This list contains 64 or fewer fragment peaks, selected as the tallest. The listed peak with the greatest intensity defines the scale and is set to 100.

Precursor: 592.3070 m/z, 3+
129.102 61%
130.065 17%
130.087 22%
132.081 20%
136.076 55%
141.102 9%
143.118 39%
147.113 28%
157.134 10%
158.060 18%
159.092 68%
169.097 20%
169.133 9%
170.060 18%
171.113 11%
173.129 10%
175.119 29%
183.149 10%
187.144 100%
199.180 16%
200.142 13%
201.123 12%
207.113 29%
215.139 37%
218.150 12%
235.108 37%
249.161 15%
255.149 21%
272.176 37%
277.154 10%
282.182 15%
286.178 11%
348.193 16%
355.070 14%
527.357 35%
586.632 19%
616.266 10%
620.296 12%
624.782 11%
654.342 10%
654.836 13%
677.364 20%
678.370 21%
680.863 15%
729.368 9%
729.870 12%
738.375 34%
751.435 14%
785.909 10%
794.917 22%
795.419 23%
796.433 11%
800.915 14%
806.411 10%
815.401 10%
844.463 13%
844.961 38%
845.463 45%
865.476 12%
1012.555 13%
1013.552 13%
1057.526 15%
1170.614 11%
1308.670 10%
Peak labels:
y1: 147.113
y2: 218.150
y5: 527.357
y12^2: 680.863
y13^2: 738.375
y14^2: 794.917
b10^2: 624.782
y1-H2O: 129.102
y1-NH3: 130.087
y2-NH3: 201.123
y13-H2O^2: 729.368
y14-H2O^2: 785.909
b10-NH3^2: 616.266
a2: 272.176
prec-NH3^3: 586.632
imm. W: 159.092
y13-H2O^2 iso1: 729.870
y14^2 iso1: 795.419
Candidate: WLDLKDNPLDPVLAK + a calcium ion in place of two protons (+37.947 Da) (site open), probability 40%
Precursor neutral mass: 1773.899 Da

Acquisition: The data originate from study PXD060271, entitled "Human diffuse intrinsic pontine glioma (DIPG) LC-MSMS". The analysed material came from Homo sapiens. Sample details: material: cells; extract: anti-Flag immunoprecipitation. Protease for the digest: trypsin. MS instrument: Q Exactive HF | fragmentation: HCD.